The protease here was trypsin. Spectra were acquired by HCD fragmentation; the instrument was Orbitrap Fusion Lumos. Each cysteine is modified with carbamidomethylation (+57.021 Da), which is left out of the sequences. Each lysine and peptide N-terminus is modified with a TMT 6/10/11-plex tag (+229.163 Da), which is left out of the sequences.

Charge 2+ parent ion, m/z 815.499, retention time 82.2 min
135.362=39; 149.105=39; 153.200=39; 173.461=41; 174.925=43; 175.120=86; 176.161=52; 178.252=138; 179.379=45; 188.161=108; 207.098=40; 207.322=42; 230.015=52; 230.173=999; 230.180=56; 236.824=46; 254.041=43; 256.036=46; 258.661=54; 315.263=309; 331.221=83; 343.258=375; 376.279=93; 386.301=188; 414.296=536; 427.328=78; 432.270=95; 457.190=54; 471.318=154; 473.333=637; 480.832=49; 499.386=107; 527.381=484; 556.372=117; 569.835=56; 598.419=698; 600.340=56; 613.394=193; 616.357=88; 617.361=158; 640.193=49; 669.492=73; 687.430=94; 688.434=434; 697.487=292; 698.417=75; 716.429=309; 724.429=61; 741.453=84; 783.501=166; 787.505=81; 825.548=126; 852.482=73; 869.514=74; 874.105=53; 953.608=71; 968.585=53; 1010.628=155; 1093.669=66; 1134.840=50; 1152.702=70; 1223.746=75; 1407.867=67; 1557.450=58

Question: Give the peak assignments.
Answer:
tag ion: 230.17
b4: 598.42
y2: 473.33
b2: 414.30
b3: 527.38
b1: 343.26
a1: 315.26
b5: 697.49
y4-CH4SO: 613.39
a2: 386.30
precursor-CH4SO^2: 783.50
b8: 1010.63
b6: 825.55
y3-CH4SO: 556.37
a3: 499.39
y1: 376.28
y5-CH4SO: 741.45
y10-CH4SO: 1223.75
y6-CH4SO: 869.51
a5: 669.49
b7: 953.61
y9-CH4SO: 1152.70
b9-CH4SO: 1093.67
y9-NH3^2: 600.34
y7-CH4SO: 968.59

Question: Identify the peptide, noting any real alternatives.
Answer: LALAVQQGM[Oxidation]PK (prob. 0.99)

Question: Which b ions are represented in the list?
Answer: b1, b2, b3, b4, b5, b6, b7 and b8.

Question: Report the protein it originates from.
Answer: AMMECR1 domain protein (Dhaf_2680, B8FW94), residues 222 to 232.

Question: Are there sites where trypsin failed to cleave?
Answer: None were missed.

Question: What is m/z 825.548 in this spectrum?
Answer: The ion at m/z 825.548 is b6, corresponding to the first 6 residues (LALAVQ), charge 1+.